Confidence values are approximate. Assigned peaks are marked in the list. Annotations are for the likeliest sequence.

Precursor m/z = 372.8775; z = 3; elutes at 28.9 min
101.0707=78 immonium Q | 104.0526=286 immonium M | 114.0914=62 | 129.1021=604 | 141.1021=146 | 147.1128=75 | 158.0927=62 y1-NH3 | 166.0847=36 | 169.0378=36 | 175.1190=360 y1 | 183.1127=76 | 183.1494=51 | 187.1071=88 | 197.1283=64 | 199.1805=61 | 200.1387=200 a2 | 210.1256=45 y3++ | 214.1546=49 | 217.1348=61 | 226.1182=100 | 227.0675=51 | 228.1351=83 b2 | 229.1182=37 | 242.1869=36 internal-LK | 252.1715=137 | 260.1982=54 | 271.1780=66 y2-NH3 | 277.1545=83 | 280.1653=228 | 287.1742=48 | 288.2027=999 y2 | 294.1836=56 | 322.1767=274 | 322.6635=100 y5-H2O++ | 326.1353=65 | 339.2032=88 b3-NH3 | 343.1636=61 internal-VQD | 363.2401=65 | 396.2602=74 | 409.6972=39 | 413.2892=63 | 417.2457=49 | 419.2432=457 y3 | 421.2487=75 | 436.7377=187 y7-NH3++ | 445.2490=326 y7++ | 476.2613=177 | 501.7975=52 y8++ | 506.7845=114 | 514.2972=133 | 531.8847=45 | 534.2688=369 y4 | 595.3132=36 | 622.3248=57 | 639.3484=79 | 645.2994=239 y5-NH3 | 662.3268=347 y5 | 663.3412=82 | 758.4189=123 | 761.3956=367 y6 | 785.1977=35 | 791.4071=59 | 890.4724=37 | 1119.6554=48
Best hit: NLKVQDMLR
Confidence: 0.99
Formula: C47H85N15O14S
Cleavages seen: 8 of 8
Protein: Cholesterol side-chain cleavage enzyme, mitochondrial (CYP11A1, P05108)
Protein positions: 345-353
Neutral mass: 1115.611 Da
Order not shown by the fragments: none

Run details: The sample is from Homo sapiens. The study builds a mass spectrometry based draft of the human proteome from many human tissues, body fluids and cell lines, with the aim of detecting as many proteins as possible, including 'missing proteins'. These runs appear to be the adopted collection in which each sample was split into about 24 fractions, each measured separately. The sample was digested using trypsin. The peptide ions were fragmented by HCD.